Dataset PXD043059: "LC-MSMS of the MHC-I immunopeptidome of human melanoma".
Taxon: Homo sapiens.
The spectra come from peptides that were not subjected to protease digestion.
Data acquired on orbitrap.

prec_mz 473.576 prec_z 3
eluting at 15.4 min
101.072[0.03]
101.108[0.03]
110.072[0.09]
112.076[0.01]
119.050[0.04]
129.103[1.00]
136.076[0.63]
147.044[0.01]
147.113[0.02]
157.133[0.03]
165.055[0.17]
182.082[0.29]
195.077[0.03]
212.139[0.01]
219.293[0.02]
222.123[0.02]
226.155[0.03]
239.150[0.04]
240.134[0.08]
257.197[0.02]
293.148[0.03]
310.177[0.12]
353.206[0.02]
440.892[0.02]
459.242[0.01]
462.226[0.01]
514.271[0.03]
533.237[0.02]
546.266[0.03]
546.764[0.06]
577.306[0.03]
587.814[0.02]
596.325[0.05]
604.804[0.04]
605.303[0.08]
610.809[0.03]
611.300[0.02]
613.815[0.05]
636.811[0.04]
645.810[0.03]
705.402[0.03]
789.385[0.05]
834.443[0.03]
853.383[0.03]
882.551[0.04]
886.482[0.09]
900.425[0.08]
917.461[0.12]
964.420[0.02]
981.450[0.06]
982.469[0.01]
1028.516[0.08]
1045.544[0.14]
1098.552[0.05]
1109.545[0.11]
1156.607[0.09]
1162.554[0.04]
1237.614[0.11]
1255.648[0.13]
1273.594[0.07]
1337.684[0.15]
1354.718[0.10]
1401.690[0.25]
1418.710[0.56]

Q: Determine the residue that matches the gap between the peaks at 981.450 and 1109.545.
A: Peak-to-peak difference 128.095; matches lysine (K), residue mass 128.095.

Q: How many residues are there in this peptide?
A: Peptide length = 10 residues.

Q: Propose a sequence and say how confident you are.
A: KQM(+15.99)EERYKKY [confident, 99%]

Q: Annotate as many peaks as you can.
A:
- 101.072: immonium Q
- 101.108: a1
- 136.076: immonium Y
- 182.082: y1
- 239.150: b2-H2O
- 240.134: b2-NH3
- 293.148: y2-NH3
- 310.177: y2
- 533.237: b4
- 546.266: b8-H2O++
- 546.764: b8-NH3++
- 610.809: b9-NH3++
- 613.815: y9-CH4SO++
- 636.811: y9-H2O++
- 645.810: y9++
- 886.482: y6
- 964.420: b7-NH3
- 981.450: b7
- 1045.544: b8-CH4SO
- 1109.545: b8
- 1162.554: y8
- 1273.594: y9-NH3
- 1418.710: precursor

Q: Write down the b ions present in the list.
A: b4, b7 and b8.

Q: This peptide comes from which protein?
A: Protein Hook homolog 3 (HOOK3, Q86VS8), residues 598 to 607.